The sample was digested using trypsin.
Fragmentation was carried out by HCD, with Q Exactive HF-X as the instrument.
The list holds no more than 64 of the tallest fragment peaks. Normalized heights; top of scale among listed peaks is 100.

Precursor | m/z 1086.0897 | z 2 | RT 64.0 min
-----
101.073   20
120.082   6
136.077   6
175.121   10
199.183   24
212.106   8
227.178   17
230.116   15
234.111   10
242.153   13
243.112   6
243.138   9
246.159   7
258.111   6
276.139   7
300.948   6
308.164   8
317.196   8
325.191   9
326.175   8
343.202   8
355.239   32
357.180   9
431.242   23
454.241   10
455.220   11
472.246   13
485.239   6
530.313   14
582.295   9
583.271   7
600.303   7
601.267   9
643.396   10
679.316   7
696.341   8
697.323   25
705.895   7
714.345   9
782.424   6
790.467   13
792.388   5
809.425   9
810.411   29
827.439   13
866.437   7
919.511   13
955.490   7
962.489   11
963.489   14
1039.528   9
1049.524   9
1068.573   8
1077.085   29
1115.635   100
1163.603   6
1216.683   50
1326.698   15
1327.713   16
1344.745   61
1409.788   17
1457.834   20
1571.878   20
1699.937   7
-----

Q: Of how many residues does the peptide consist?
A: The peptide has 19 residues.

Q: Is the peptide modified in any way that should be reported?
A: Nope.

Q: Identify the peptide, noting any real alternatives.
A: QTLEQNIQTPVEFLVNAAR 99%

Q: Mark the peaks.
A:
1115.635,y10+
1344.745,y12+
1216.683,y11+
810.411,b7-NH3+
1077.085,parent-H2O++
697.323,b6-NH3+
431.242,y4+
1571.878,y14+
1457.834,y13+
101.073,a1+
1327.713,y12-NH3+
230.116,b2+
530.313,y5+
472.246,b4+
827.439,b7+
790.467,y7+
919.511,y8+
242.153,internal IQ
455.220,b4-NH3+
643.396,y6+
175.121,y1+
582.295,b5-H2O+
1039.528,b9-NH3+
809.425,b7-H2O+
243.138,internal LE
325.191,b3-H2O+
714.345,b6+
212.106,b2-H2O+
326.175,b3-NH3+
317.196,y3+
343.202,b3+
696.341,b6-H2O+
246.159,y2+
1699.937,y15+
600.303,b5+
955.490,b8+
120.082,imm(F)
485.239,internal LEQN
258.111,internal EQ
243.112,internal QN

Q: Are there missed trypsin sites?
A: Missed cleavages: none.